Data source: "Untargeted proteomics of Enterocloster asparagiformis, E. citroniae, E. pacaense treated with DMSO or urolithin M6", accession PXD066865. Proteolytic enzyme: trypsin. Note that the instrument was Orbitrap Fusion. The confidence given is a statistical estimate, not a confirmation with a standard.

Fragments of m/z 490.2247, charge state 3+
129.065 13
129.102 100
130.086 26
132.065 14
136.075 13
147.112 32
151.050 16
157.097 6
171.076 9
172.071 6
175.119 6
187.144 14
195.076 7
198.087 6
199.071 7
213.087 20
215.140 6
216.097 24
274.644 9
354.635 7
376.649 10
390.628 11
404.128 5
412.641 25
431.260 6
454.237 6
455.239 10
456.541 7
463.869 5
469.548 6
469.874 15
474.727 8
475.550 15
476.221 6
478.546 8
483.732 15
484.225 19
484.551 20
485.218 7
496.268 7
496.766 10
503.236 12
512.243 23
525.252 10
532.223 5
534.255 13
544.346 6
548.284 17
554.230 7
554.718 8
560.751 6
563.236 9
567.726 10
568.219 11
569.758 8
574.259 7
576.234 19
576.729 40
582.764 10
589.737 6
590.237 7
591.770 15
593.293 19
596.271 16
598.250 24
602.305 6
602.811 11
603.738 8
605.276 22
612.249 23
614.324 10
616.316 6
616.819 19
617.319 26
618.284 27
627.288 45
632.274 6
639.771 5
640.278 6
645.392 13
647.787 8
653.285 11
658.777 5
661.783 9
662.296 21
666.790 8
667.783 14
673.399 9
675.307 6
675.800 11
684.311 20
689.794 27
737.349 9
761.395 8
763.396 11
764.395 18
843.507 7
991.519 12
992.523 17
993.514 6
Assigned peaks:
  147.11 y1
  431.26 y4
  544.35 y5
  645.39 y6
  483.73 y9²⁺
  534.26 y10²⁺
  591.77 y11²⁺
  627.29 y12²⁺
  684.31 y13²⁺
  456.54 y13³⁺
  216.10 b2
  129.10 y1-H2O
  130.09 y1-NH3
  474.73 y9-H2O²⁺
  525.25 y10-H2O²⁺
  582.76 y11-H2O²⁺
  618.28 y12-H2O²⁺
  675.31 y13-H2O²⁺
  675.80 y13-NH3²⁺
  198.09 b2-H2O
  199.07 b2-NH3
  653.29 b7-H2O
  484.23 prec-H2O³⁺
  484.55 prec-NH3³⁺
Match: TNADTPADTLNAVK, carrying a calcium ion in place of two protons (+37.947 Da) at an undetermined site
Estimated confidence: 0.90
Precursor neutral mass: 1467.652 Da